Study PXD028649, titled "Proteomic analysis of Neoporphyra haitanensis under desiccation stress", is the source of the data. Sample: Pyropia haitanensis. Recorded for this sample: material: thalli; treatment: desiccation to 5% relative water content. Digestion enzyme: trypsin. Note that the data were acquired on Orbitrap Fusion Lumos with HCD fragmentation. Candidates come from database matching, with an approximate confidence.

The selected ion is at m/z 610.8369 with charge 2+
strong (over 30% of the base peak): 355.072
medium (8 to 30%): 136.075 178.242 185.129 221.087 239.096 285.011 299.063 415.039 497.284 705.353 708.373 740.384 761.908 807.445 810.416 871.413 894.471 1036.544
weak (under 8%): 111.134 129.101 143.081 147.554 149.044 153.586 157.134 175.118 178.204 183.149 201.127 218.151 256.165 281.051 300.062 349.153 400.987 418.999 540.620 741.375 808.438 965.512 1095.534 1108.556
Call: LAAASVGTVEFR (0.99)
Theoretical neutral mass: 1219.6561 Da | Cleavages seen: 6 of 11 | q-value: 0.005 | From protein: Uncharacterized protein (I4F81_000155, A0ACC3BJ40) | Location: 194-205 | Observed mass: 1219.659 Da | Stretches of unproven order: L1-A2, G7-F11
Ions assigned: 708.373 y(6); 894.471 y(8); 1036.544 y(10); 807.445 y(7); 185.129 b(2); 965.512 y(9); 256.165 b(3); 157.134 a(2); 175.118 y(1)